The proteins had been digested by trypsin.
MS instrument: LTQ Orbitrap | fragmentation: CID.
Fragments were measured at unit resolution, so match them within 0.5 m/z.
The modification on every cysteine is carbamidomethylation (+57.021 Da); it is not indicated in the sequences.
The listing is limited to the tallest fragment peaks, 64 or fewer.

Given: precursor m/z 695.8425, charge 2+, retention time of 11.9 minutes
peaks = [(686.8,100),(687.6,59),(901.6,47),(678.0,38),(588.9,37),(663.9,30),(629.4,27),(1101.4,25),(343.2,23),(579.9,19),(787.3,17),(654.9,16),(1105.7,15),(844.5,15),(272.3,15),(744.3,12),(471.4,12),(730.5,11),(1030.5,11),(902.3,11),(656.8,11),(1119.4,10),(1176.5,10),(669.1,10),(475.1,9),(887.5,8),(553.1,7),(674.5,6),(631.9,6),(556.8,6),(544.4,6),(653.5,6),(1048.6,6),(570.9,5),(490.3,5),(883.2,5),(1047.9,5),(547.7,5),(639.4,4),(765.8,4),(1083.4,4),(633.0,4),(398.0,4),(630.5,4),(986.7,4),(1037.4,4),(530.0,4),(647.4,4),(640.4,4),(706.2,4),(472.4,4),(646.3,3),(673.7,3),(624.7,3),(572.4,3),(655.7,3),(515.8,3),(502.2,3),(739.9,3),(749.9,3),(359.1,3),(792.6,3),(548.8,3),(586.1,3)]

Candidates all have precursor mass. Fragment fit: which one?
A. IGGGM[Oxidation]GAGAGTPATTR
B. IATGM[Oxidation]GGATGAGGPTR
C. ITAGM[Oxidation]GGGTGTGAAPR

Option C. A count of matched b and y ions gives 3 for A, 11 for B and 18 for C.

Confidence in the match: very high, 99%
Peaks accounted for:
y2: 272.3
y5: 471.4
y6: 572.4
y7: 629.4
y8: 730.5
y9: 787.3
y10: 844.5
y11: 901.6
y13: 1105.7
y14: 1176.5
y14 2+: 588.9
y15 2+: 639.4
b5: 490.3
b14: 1119.4
y14-H2O 2+: 579.9
b9-H2O: 744.3
b14-H2O: 1101.4
y3 or b4: 343.2
b13-H2O or y12-H2O: 1030.5
p-H2O 2+: 686.8
y7 isotope: 630.5